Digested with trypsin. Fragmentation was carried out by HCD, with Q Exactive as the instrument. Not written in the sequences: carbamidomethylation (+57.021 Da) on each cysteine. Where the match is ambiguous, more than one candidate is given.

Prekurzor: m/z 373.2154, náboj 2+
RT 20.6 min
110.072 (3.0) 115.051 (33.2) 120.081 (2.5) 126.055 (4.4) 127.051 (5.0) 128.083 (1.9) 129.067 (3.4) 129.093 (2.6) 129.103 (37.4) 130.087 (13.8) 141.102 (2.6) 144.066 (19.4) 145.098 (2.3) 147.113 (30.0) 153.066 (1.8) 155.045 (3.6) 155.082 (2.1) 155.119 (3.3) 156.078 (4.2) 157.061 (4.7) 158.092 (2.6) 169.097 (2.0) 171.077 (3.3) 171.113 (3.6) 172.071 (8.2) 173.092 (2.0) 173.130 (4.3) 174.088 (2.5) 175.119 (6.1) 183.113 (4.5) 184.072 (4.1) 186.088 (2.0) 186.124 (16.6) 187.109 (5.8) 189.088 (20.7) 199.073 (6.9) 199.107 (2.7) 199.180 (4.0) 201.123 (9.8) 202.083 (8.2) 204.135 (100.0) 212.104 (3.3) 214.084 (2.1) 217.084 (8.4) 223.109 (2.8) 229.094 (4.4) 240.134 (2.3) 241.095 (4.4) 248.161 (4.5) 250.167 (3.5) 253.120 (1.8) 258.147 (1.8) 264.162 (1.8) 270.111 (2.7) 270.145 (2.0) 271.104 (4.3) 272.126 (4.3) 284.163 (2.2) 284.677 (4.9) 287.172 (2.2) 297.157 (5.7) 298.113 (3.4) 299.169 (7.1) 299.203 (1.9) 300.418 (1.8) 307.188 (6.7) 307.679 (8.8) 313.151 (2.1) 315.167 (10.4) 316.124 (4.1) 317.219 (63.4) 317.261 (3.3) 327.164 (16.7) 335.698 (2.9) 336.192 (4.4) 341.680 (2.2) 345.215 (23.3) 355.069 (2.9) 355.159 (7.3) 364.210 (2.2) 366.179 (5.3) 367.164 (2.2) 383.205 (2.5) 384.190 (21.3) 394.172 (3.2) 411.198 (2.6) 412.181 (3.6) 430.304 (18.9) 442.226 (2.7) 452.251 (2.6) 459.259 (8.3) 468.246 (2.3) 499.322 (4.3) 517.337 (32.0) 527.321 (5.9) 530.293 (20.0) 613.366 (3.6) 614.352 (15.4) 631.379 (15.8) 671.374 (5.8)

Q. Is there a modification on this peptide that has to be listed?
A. Nope.

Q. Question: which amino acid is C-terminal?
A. Lysine (K).

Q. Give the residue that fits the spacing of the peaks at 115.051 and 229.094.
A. Observed difference: 114.043. Matching residue: asparagine (N). Residue mass: 114.043.

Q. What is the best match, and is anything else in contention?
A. GGNSLLGK [99%]

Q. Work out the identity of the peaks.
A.
mz,ion
147.113,y(1)
204.135,y(2)
317.219,y(3)
430.304,y(4)
517.337,y(5)
631.379,y(6)
115.051,b(2)
229.094,b(3)
316.124,b(4)
129.103,y(1)-H2O
130.087,y(1)-NH3
186.124,y(2)-H2O
187.109,y(2)-NH3
499.322,y(5)-H2O
250.167,y(5)-H2O²⁺
613.366,y(6)-H2O
614.352,y(6)-NH3
307.188,y(6)-H2O²⁺
307.679,y(6)-NH3²⁺
671.374,y(7)-NH3
335.698,y(7)-H2O²⁺
336.192,y(7)-NH3²⁺
298.113,b(4)-H2O
411.198,b(5)-H2O
412.181,b(5)-NH3
364.210,precursor-H2O²⁺
171.113,internal LG
172.071,internal GN
173.130,internal SL-CO
174.088,internal NS-CO
183.113,internal SL-H2O
184.072,internal NS-H2O
201.123,internal SL
202.083,internal NS
297.157,internal NSL-H2O
315.167,internal NSL

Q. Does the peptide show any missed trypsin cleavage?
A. It has none.

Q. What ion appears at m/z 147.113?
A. That's y(1) at m/z 147.113, in other words the last residue (K), charge 1+.

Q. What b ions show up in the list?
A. b2, b3 and b4.

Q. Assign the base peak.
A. The signal at m/z 204.135 is annotated y(2): the last 2 residues (GK), charge 1+.